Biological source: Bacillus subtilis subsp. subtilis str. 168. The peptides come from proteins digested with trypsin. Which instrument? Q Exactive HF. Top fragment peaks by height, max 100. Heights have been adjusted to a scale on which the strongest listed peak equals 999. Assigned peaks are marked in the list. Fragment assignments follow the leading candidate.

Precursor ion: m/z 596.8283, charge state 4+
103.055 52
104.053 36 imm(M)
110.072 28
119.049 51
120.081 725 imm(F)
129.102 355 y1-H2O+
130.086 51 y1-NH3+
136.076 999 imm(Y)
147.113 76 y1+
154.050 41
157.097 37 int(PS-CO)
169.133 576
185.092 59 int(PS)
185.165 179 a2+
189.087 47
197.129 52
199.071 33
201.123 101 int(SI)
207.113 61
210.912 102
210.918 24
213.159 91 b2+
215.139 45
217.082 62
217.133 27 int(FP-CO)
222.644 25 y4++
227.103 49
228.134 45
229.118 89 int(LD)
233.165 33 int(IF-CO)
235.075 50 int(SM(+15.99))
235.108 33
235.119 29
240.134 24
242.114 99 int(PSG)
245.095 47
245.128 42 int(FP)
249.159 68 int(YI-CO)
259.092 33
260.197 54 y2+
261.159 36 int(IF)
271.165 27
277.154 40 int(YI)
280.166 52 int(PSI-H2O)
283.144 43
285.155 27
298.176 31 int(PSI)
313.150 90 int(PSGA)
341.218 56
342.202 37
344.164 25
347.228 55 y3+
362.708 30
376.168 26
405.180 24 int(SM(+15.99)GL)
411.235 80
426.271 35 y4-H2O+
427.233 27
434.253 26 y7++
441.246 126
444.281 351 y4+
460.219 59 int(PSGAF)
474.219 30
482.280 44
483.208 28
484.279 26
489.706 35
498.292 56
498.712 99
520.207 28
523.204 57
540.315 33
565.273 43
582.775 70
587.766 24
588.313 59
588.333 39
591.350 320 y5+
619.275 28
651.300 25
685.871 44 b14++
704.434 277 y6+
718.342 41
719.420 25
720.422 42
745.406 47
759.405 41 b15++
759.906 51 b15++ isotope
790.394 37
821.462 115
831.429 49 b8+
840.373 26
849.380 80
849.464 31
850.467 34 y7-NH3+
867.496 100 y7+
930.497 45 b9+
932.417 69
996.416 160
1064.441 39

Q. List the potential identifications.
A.
1. LVSM(+15.99)GLDVVKPSGAFYIFPSIK 99%

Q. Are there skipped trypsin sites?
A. No missed sites.

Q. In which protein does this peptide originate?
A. Probable N-acetyl-LL-diaminopimelate aminotransferase (dapX, P16524), residues 301 to 322.

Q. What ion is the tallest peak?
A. The peak at m/z 136.076 comes from imm(Y), that is, the immonium ion of tyrosine.

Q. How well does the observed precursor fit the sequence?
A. -0.9 ppm, based on a calculated m/z of 596.8288.